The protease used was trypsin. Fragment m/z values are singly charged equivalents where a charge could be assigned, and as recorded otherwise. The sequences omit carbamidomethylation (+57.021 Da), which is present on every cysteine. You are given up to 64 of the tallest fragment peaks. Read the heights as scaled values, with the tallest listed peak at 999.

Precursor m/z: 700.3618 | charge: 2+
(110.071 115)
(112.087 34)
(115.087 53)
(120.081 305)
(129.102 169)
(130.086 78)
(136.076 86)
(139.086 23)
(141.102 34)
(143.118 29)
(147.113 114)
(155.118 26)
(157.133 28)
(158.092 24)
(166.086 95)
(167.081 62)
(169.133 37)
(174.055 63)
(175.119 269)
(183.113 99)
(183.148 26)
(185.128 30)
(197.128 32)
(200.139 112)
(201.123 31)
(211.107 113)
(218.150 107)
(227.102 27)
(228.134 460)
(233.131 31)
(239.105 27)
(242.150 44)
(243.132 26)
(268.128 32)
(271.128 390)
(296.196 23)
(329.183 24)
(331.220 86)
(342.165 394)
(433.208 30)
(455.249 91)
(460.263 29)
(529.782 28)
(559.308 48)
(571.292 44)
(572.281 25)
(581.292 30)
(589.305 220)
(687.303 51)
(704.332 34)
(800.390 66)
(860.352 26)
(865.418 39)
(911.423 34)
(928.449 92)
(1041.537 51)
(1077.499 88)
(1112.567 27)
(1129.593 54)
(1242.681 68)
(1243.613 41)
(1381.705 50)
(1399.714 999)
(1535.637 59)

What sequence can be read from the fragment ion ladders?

The precursor appears at m/z 700.3618 with charge 2+; its neutral mass is 1398.709 Da.

From the C-terminus, the y series, with water plus one proton (19.018) as its origin:
y1 175.119: +156.101 = R
y2 331.220: +156.101 = R
y3 460.263: +129.043 = E
y4 589.305: +129.042 = E
y5 704.332: +115.027 = D
y 1129.593: +425.261 = an unassigned stretch
y 1242.681: +113.088 = L/I
From the final y ion to the whole peptide (MH+): 157.04 = E with the terminal +27.99

b ladder as read from the N-terminus, with a proton (1.007) as the base:
b 271.128: +270.121 = an unassigned stretch
b 342.165: +71.037 = A
b 455.249: +113.084 = L/I

Given the precursor mass, the b ion at 455.249 and the y ion at 704.332 break bonds that are 241.14 apart: a mass that would fit L/I + Q

Result: (+27.99)-ELAL[241.14]DEERR, incomplete where a mass is shown. L is written for L/I.

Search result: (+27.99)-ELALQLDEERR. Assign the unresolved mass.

QL accounts for the 241.14 gap (calc. 241.143).
Calculated mass 1398.710 Da; observed 1398.709 Da.

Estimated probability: 0.90
Fragment matches:
* 112.087 = imm(R-NH3)
* 158.092 = y1-NH3
* 175.119 = y1
* 243.132 = a2
* 271.128 = b2
* 331.220 = y2
* 342.165 = b3
* 455.249 = b4
* 460.263 = y3
* 529.782 = y8²⁺
* 571.292 = y4-H2O
* 572.281 = y4-NH3
* 589.305 = y4
* 687.303 = y5-NH3
* 704.332 = y5
* 800.390 = y6-NH3
* 928.449 = y7-NH3
* 1041.537 = y8-NH3
* 1112.567 = y9-NH3
* 1129.593 = y9
* 1242.681 = y10
* 1399.714 = prec